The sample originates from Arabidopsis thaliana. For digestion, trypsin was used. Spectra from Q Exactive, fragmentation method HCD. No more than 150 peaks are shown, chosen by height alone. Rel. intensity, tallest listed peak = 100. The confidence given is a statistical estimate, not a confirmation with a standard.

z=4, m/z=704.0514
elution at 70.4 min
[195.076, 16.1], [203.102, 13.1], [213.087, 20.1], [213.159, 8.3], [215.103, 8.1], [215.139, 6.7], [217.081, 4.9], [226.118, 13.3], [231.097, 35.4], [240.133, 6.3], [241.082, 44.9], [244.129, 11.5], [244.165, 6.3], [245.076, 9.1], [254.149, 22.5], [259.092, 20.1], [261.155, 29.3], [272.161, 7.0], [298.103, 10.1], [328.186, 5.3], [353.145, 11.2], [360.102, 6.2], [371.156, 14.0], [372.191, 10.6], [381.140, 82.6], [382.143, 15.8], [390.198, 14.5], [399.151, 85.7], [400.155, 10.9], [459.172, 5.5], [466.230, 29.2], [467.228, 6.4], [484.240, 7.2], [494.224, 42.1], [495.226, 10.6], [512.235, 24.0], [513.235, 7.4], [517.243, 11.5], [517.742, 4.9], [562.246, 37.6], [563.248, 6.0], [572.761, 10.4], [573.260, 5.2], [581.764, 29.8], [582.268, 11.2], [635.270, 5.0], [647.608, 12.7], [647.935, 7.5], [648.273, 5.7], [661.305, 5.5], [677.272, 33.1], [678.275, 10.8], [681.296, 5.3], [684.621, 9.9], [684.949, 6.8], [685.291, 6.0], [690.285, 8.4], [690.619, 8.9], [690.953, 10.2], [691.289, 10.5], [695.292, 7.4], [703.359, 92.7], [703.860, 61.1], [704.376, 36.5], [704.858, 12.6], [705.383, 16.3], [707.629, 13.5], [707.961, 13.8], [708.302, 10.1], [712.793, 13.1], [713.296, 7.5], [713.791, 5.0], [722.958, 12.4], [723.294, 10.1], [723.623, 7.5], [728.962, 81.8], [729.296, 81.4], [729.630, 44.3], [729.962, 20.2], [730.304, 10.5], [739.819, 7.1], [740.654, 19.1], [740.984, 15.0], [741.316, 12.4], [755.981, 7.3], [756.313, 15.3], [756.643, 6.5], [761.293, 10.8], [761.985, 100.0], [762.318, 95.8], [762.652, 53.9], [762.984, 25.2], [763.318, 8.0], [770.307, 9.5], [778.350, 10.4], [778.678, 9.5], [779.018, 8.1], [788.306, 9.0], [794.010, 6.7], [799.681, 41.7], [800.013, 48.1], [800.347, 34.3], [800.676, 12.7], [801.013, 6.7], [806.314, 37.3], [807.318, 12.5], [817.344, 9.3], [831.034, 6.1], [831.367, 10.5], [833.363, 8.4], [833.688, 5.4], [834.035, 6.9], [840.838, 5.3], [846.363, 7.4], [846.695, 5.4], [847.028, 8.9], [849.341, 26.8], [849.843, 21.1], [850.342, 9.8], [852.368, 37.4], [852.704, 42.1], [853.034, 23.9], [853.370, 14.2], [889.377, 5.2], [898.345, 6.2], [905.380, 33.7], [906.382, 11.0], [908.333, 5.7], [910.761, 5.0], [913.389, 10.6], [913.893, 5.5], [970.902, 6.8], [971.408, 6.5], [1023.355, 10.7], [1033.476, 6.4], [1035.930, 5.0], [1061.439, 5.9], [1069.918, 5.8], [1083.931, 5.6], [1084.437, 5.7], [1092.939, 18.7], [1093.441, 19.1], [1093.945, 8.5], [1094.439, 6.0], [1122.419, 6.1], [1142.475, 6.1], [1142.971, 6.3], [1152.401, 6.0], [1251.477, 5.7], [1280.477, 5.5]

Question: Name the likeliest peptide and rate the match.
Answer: EEGTLVDEDKGTDM[Oxidation]DEKVEN[Deamidated]GDENK, probability 99%

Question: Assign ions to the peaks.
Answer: y(2) = 261.155, y(3) = 390.198, y(5) = 562.246, y(6) = 677.272, y(7) = 806.314, y(8) = 905.380, y(9) = 1033.476, y(9)++ = 517.243, y(10)++ = 581.764, y(12)++ = 712.793, y(13)++ = 770.307, y(15)++ = 849.341, y(16)++ = 913.389, y(17)++ = 970.902, y(17)+++ = 647.608, y(19)++ = 1092.939, y(19)+++ = 728.962, y(20)++ = 1142.475, y(20)+++ = 761.985, y(21)+++ = 799.681, y(22)+++ = 833.363, y(23)+++ = 852.368, b(2) = 259.092, y(2)-NH3 = 244.129, y(3)-H2O = 372.191, y(7)-H2O = 788.306, y(10)-H2O++ = 572.761, y(15)-CH4SO++ = 817.344, y(19)-H2O++ = 1083.931, b(2)-H2O = 241.082, b(3)-H2O = 298.103, b(4)-H2O = 399.151, b(5)-H2O = 512.235, a(2) = 231.097, int(LV) = 213.159, int(VD) = 215.103, int(TL) = 215.139, int(TD) = 217.081, int(DE) = 245.076, int(GTL-H2O) = 254.149, int(GTL) = 272.161, int(LVD) = 328.186, int(DED) = 360.102, int(VDED) = 459.172, b(4)-H2O 13C = 400.155, b(5)-H2O 13C = 513.235, y(9)++ 13C = 517.742, y(5) 13C = 563.248, y(10)-H2O++ 13C = 573.260, y(10)++ 13C = 582.268, y(6) 13C = 678.275, y(12)++ 13C = 713.296, y(19)+++ 13C = 729.296, y(19)+++ 13C2 = 729.630, y(19)+++ 13C3 = 729.962, y(20)+++ 13C = 762.318, y(20)+++ 13C2 = 762.652, y(20)+++ 13C3 = 762.984, y(21)+++ 13C = 800.013, y(21)+++ 13C2 = 800.347, y(21)+++ 13C3 = 800.676, y(7) 13C = 807.318, y(15)++ 13C = 849.843, y(15)++ 13C2 = 850.342, y(23)+++ 13C = 852.704, y(23)+++ 13C2 = 853.034, y(23)+++ 13C3 = 853.370, y(8) 13C = 906.382, y(16)++ 13C = 913.893, y(17)++ 13C = 971.408, y(19)-H2O++ 13C = 1084.437, y(19)++ 13C = 1093.441, y(19)++ 13C2 = 1093.945, y(19)++ 13C3 = 1094.439, y(20)++ 13C = 1142.971

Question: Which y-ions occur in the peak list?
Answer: y2, y3, y5, y6, y7, y8, y9, y10, y12, y13, y15, y16, y17, y19, y20, y21, y22 and y23.

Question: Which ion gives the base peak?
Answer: Assignment for m/z 761.985: y(20)+++, i.e. the last 20 residues (VDEDKGTDMDEKVENGDENK), charge 3+.

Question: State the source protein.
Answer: DEK domain-containing chromatin-associated protein 3 (DEK3, Q9SUA1), residues 183 to 207; number of other genes with the same peptide: 4.

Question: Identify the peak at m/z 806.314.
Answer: m/z 806.314 is assigned as y(7), that is, the last 7 residues (ENGDENK), charge 1+.